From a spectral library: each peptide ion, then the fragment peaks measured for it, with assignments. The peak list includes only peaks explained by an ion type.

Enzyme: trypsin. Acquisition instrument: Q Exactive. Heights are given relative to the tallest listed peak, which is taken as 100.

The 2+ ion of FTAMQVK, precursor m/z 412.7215
101.070 10 Imm-Q, 104.053 6 Imm-M, 120.081 100 Imm-F, 129.102 12 y1-H2O+, 130.086 6 y1-NH3+, 147.113 8 y1+, 221.128 11 a2+, 246.181 7 y2+,
357.212 7 y3-NH3+, 505.278 5 y4+, 576.318 12 y5+, 677.361 6 y6+
Estimated confidence: confident, 99%

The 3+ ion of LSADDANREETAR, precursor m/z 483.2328
102.055 4 Imm-E, 112.087 5 Imm-R-NH3, 141.065 5 internal SA-H2O, 155.081 5 internal TA-H2O, 158.092 6 y1-NH3+, 159.076 18 internal SA, 173.093 6 internal TA, 173.129 18 a2+,
175.119 28 y1+, 183.113 7 b2-H2O+, 186.087 2 internal AN, 187.071 6 internal AD, 201.124 16 b2+, 231.061 3 internal DD, 246.156 5 y2+, 274.105 2 internal SAD,
302.098 4 internal ADD, 347.203 6 y3+, 476.246 8 y4+, 580.253 2 y10-NH3++, 605.287 9 y5+, 659.290 2 y12-NH3++, 858.402 8 y7-NH3+, 929.447 2 y8-NH3+,
946.469 67 y8+, 1044.478 2 y9-NH3+, 1061.497 54 y9+, 1176.516 13 y10+, 1247.560 53 y11+, 1316.570 9 y12-H2O+, 1334.594 100 y12+
Estimated confidence: confident, 99%